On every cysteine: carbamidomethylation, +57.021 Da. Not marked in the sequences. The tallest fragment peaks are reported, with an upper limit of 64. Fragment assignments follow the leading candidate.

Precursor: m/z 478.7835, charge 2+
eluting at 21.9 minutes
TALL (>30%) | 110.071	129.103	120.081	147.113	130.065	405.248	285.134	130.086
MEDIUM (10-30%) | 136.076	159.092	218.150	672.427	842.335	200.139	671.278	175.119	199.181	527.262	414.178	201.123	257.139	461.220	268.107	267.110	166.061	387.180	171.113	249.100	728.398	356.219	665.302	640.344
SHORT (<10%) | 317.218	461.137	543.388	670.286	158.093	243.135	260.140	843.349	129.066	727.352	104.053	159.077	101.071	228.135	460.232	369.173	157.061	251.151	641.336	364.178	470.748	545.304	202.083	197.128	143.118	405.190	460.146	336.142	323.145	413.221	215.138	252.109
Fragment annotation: 110.071 is H immonium, 120.081 is F immonium, 129.103 is y1-H2O, 130.086 is y1-NH3, 143.118 is int. VA-CO, 147.113 is y1, 171.113 is int. VA, 200.139 is y2-H2O, 201.123 is y2-NH3, 215.138 is int. EI-CO, 218.150 is y2, 243.135 is int. EI, 249.100 is int. HE-H2O, 257.139 is a2, 267.110 is int. HE, 285.134 is b2, 317.218 is y3, 356.219 is int. EII, 405.248 is y7^2, 414.178 is b3, 527.262 is b4, 543.388 is y5, 640.344 is b5, 672.427 is y6
Proposed peptide: FHEIIVAK (very strong)
Modifications: none; Chemical formula: C46H73N11O11; Precursor mass error: +3.5 ppm; Explained intensity: 57%; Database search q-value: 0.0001; Residues whose order the peaks leave open: none

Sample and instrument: Recorded for this sample: organism: Plasmodium falciparum; strain: NF54; extract: streptavidin pull-down of biotinylated proteins; method: nanoLC-MS/MS Orbitrap Exploris 480 DDA positive mode. Protease: trypsin. Dissociation method: HCD.